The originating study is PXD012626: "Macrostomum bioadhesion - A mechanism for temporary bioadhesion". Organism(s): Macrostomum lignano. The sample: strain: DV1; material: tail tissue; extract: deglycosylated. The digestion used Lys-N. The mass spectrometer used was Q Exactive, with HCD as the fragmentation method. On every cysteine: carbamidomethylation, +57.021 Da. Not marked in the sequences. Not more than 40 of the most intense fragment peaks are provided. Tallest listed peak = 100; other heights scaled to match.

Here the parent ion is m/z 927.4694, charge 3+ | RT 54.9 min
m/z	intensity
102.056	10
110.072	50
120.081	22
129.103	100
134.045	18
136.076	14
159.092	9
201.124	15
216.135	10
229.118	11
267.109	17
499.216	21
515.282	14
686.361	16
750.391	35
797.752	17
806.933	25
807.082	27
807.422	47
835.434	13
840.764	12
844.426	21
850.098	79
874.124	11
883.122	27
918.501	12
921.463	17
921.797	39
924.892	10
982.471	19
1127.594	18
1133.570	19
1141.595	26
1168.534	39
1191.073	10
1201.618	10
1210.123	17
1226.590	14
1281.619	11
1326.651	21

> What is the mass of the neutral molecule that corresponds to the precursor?
2779.386 Da, obtained as 3 × (m/z − 1.00728).

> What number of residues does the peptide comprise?
Residue count: 25.

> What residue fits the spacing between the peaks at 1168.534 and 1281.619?
The observed gap, 113.085, agrees with the residue mass of leucine or isoleucine (L/I), 113.084.

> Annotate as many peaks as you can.
y1 +D 134.045, y4 +HEV 499.216, y9 982.471, y11 +GE 1168.534, y12 +L 1281.619, y21^2 1191.073, y22^2 +A 1226.590, y24^2 +SL 1326.651, b2 +KS 216.135, b5 +LAD 515.282, b12^2 686.361, b13^2 +Q 750.391, b14^2 +L 806.933, b21^2 1141.595, b22^2 +H 1210.123, b22-NH3^2 1201.618, precursor-H2O^3 921.463, precursor-NH3^3 921.797, int SL 201.124, int DL 229.118, int HE 267.109, immonium E 102.056, immonium H 110.072

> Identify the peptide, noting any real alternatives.
KSLADEIRDLTEQLGEGGRNVHEVD (0.99)

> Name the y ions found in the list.
y1, y4, y9, y11, y12, y21, y22 and y24.